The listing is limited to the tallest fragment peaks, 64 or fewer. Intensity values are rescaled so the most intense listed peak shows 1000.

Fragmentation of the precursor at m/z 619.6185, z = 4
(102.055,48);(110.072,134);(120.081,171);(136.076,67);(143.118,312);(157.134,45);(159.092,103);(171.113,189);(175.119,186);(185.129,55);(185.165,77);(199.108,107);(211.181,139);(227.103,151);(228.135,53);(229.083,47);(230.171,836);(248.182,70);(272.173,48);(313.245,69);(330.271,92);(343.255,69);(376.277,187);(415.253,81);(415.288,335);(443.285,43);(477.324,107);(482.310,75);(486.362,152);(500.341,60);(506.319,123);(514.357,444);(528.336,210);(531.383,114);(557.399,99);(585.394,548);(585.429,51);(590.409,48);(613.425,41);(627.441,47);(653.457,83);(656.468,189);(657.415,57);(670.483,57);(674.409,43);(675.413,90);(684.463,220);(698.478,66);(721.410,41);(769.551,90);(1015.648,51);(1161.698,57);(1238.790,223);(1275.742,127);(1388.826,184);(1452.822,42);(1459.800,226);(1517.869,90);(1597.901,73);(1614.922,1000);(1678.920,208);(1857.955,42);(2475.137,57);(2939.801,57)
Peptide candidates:
- AVGK(tmt)VIPELNGK(tmt)LTGM(ox)AFR [moderate, 75%]
Measured neutral mass: 2474.445 Da
Identified fragments:
y13-CH4SO 1614.922
cleaved tag 230.171
b4 585.394
int. VGK(tmt) 514.357
a2 143.118
b5 684.463
y13 1678.920
b2 171.113
a5 656.468
y1 175.119
y11-CH4SO 1388.826
imm. F 120.081
y10-CH4SO 1275.742
a4 557.399
y12-CH4SO 1517.869
y9-CH4SO 1161.698
b3 228.135
imm. E 102.055
int. GK(tmt)VI 627.441
y11 1452.822
int. VGK(tmt)V 613.425

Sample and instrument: Organism(s): Homo sapiens. The sample: strain: iPSC line with NKX2-1 GFP and SFTPC tdTomato reporters; material: iPSC-derived alveolar epithelial type 2 cells; genotype: doxycycline-inducible KRAS G12D in AAVS1; extract: whole proteome; tmt mix: doxycycline vs vehicle. Digestion enzyme: trypsin. Analysis was carried out on Q Exactive HF-X. Peaks come from MaxQuant's processed lists, in which most multiply charged fragments are given as 1+.